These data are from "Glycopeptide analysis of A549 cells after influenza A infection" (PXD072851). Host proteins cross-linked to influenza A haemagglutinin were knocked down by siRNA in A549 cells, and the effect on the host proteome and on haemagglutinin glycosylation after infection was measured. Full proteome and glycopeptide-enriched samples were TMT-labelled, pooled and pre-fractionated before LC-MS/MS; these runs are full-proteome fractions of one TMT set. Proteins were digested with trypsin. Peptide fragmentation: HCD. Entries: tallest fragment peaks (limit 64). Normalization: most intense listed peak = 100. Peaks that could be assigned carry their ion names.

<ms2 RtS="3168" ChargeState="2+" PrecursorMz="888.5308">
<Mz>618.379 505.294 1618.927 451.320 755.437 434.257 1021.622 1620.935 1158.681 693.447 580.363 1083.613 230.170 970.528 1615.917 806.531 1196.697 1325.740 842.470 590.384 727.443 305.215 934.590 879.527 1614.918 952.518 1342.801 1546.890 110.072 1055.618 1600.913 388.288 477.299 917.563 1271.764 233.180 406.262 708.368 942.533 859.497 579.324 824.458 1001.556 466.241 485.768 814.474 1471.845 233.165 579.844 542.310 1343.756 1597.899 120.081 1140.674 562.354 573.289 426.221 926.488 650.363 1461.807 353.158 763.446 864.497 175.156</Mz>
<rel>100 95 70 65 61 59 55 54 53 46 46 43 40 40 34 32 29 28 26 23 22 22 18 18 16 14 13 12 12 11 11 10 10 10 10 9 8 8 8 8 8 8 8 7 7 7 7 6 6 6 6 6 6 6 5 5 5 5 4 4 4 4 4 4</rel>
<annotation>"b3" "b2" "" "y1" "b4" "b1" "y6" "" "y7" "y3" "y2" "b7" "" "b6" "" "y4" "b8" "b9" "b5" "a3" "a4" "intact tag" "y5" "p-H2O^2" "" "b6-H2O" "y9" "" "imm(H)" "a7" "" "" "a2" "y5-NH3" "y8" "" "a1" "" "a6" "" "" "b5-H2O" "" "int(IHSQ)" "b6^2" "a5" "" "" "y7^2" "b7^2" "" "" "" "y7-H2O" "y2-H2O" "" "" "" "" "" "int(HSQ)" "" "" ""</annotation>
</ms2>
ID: (+304.21)-EAIHSQLLEK(+304.21) (near certain, 99%)
Formula: C67[13C]14H136N16[15N]4O23
Matched intensity: 75%
Bond coverage: 9 of 9
From protein: Prefoldin subunit 1 (PFDN1, O60925)
Position in protein: 74-83
Protein's organism: Homo sapiens
Observed mass: 1775.047 Da
Order not fixed by the main ion series: none